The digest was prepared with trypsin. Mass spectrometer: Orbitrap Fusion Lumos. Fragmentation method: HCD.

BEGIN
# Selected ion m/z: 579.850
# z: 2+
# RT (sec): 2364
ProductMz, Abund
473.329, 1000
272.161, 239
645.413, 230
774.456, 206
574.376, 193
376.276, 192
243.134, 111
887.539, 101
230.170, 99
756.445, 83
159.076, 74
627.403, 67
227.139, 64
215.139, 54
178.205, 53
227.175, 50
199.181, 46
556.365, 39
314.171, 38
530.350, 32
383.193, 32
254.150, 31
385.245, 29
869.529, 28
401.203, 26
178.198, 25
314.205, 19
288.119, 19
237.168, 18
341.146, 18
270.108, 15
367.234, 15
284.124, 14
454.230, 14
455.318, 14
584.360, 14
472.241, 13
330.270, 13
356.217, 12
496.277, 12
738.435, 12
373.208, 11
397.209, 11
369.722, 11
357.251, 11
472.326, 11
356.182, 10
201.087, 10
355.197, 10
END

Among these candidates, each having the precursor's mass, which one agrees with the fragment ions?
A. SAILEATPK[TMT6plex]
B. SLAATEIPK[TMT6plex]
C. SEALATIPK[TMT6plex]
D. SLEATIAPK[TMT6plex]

A, which is SAILEATPK[TMT6plex].

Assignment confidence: very high
Labelled peaks:
mz,ion
159.076,b2
199.181,int. IL-CO
201.087,int. EA
215.139,int. LE-CO
227.175,int. IL
230.170,whole tag
243.134,int. LE
254.150,b3-H2O
272.161,b3
314.171,int. LEA
314.205,y4-H2O(2+)
356.217,int. ILE
357.251,a4
367.234,b4-H2O
376.276,y1
385.245,b4
455.318,y2-H2O
473.329,y2
496.277,b5-H2O
556.365,y3-H2O
574.376,y3
627.403,y4-H2O
645.413,y4
756.445,y5-H2O
774.456,y5
869.529,y6-H2O
887.539,y6